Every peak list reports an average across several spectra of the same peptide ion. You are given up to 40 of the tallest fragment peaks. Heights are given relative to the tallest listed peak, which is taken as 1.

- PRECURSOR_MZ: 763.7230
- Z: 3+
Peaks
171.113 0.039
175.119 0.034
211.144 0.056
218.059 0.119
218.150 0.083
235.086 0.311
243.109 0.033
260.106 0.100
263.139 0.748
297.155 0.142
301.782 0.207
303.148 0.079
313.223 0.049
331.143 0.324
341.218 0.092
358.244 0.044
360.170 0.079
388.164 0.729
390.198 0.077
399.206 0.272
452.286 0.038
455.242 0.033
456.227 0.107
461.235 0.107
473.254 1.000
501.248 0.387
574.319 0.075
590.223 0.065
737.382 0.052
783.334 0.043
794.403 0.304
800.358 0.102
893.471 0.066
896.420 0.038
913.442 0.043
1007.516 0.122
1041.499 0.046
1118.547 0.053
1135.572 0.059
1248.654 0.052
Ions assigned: {"218.150": "y2", "260.106": "b2", "390.198": "y4", "452.286": "internal PLLQ", "461.235": "y5", "574.319": "y6", "590.223": "b5", "737.382": "y7", "783.334": "b7-NH3", "794.403": "y8", "800.358": "b7", "893.471": "y9", "896.420": "b8-NH3", "913.442": "b8", "1007.516": "y10", "1041.499": "b9", "1118.547": "y11-NH3", "1135.572": "y11", "1248.654": "y12"}
Best candidate: MQENSPLLQLQNVGYLAGDAK
ID confidence: almost certain, 99%
PTMs: none; Protein's organism: Escherichia coli; Order not fixed by the main ion series: M1-Q2, E3-S5, P6-L7, G18-D19, A20-K21

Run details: The sample originates from Escherichia coli. MS/MS fragmentation: HCD.